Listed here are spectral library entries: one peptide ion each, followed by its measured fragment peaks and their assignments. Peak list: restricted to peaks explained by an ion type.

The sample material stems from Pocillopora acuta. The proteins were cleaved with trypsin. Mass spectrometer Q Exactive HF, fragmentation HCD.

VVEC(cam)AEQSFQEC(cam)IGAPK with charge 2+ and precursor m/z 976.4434
147.11 10 y(1)
171.15 56 a(2)
199.14 56 b(2)
201.09 11 internal AE
226.15 16 y(2)-H2O
232.07 15 internal C(cam)A
244.17 100 y(2)
272.07 13 internal EC(cam)-H2O
290.08 22 internal EC(cam)
315.20 17 y(3)
328.19 21 b(3)
343.11 24 internal EC(cam)A-H2O
361.12 35 internal EC(cam)A
372.22 77 y(4)
389.15 14 internal VEC(cam)
485.31 19 y(5)
488.22 11 b(4)
490.16 13 internal EC(cam)AE
559.26 14 b(5)
645.34 35 y(6)
688.30 14 b(6)
774.38 32 y(7)
816.35 10 b(7)
885.41 15 y(8)-NH3
902.44 34 y(8)
1049.51 49 y(9)
1136.54 100 y(10)
1247.57 33 y(11)-NH3
1264.60 51 y(11)
1375.63 11 y(12)-H2O
1376.62 10 y(12)-NH3
1393.64 54 y(12)
1464.68 37 y(13)
1624.70 20 y(14)
1753.75 15 y(15)
Posterior probability: 0.99

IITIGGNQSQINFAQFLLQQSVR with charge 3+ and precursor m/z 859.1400
187.14 11 internal IT-CO
199.18 43 a(2)
200.10 10 internal AQ
215.14 12 internal IT
227.18 36 b(2)
228.14 13 internal IN
233.16 8 internal FL-CO
234.12 9 internal NF-CO
242.15 8 internal QI
261.16 8 internal FL
262.12 12 internal NF
274.19 16 y(2)
310.21 27 b(3)-H2O
328.22 29 b(3)
333.15 8 internal NFA
347.17 13 internal FAQ
361.22 28 y(3)
423.30 12 b(4)-H2O
489.28 39 y(4)
550.82 8 y(9)-H2O(2+)
600.31 12 y(5)-NH3
617.34 78 y(5)
730.42 100 y(6)
797.45 10 b(8)
843.51 77 y(7)
867.46 9 b(9)-NH3
884.48 8 b(9)
973.55 8 y(8)-NH3
990.57 90 y(8)
994.53 14 b(10)-H2O
995.52 11 b(10)-NH3
1012.54 25 b(10)
1101.61 15 y(9)-NH3
1118.63 76 y(9)
1125.62 13 b(11)
1172.64 8 y(10)-NH3
1189.67 49 y(10)
1239.67 13 b(12)
1336.75 18 y(11)
1450.78 30 y(12)
1563.86 8 y(13)
Posterior probability: 0.99

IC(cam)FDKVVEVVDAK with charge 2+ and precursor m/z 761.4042
120.08 64 imm F
129.10 100 y(1)-H2O
130.09 26 y(1)-NH3
147.11 50 y(1)
200.14 13 y(2)-H2O
201.12 20 y(2)-NH3
218.15 72 y(2)
229.12 10 internal VE
246.13 13 a(2)
274.12 52 b(2)
333.18 31 y(3)
423.13 11 internal C(cam)FD
432.25 16 y(4)
531.32 14 y(5)
624.85 11 y(11)(2+)
660.36 16 y(6)
664.32 10 b(5)
704.86 31 y(12)(2+)
745.37 9 b(6)-H2O
752.40 14 p-H2O(2+)
759.43 28 y(7)
763.39 33 b(6)
858.50 27 y(8)
862.45 15 b(7)
986.59 13 y(9)
991.49 20 b(8)
1090.57 13 b(9)
1101.62 18 y(10)
1248.68 26 y(11)
1304.66 10 b(11)
Posterior probability: 0.99